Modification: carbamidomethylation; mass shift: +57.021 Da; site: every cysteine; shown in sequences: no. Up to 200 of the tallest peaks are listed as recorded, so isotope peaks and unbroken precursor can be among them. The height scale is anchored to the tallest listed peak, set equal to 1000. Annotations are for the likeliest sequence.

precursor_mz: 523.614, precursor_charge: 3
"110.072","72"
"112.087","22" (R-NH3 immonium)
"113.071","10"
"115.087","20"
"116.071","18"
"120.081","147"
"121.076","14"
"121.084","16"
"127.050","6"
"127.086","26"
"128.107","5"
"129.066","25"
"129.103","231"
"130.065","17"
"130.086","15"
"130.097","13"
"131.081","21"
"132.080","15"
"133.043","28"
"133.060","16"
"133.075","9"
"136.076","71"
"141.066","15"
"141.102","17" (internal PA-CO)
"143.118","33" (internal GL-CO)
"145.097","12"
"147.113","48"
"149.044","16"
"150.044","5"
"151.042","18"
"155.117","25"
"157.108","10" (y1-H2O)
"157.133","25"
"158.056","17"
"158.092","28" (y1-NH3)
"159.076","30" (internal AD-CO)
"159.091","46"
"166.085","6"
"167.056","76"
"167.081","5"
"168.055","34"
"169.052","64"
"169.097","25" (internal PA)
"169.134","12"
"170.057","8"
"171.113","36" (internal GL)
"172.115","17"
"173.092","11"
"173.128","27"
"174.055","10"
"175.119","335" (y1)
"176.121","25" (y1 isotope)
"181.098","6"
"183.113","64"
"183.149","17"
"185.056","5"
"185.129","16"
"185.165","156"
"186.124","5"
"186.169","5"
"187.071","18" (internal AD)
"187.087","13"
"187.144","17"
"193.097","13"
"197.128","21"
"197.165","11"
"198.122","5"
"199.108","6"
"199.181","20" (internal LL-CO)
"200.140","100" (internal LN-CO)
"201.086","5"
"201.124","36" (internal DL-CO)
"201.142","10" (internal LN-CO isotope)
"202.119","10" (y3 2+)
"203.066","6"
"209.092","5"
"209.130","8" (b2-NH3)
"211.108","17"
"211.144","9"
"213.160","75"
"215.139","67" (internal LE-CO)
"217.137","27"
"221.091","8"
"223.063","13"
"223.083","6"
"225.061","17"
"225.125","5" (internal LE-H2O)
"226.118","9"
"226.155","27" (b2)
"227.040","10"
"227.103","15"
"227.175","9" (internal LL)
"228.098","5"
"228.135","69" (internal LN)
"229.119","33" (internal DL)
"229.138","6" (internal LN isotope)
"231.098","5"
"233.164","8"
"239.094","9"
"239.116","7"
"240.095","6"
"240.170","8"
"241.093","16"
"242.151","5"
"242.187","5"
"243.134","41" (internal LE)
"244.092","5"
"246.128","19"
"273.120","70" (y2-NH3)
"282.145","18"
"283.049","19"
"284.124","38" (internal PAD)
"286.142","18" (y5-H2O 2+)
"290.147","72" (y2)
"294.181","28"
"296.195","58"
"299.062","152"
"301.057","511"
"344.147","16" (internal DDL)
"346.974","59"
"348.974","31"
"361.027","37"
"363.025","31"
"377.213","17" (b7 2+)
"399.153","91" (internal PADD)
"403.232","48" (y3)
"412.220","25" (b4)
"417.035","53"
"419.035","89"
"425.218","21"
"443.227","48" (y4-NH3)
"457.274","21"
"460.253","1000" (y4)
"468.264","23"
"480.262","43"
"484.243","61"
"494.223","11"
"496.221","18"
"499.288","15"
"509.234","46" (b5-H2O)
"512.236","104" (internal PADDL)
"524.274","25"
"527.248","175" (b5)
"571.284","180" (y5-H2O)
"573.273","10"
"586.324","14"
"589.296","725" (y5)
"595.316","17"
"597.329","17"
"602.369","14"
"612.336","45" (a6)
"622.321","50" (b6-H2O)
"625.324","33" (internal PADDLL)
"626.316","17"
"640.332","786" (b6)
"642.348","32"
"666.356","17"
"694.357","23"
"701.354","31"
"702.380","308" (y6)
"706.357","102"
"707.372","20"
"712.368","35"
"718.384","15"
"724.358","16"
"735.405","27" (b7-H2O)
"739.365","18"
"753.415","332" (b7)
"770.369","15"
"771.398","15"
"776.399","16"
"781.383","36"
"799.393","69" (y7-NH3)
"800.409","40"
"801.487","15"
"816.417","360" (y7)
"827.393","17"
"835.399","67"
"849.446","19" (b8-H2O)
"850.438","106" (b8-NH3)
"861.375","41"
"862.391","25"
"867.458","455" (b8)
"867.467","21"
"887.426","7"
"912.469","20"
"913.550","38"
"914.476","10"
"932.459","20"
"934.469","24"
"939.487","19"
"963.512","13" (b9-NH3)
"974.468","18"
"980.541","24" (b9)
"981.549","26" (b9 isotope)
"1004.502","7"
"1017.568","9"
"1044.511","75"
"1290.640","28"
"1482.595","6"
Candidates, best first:
1. KPADDLLNLEGLDR, probability 99%
Share of listed intensity explained: 60%
Backbone bonds with an ion: 11 of 13
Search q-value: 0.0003

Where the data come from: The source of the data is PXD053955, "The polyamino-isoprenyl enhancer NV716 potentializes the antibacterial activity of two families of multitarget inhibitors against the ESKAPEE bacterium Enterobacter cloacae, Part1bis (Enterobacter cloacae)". Sample species: Enterobacter cloacae. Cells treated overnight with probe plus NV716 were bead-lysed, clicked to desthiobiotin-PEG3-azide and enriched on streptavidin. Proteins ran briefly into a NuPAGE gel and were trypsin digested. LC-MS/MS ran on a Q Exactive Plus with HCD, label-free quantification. Conditions of this sample: strain: ATCC 23355; material: cell lysate; extract: streptavidin enrichment of click-labelled proteins. Digestion was done with trypsin. Mass spectrometer: Q Exactive Plus. Multiply charged fragments may be listed at their singly charged m/z, since the data were charge-deconvoluted.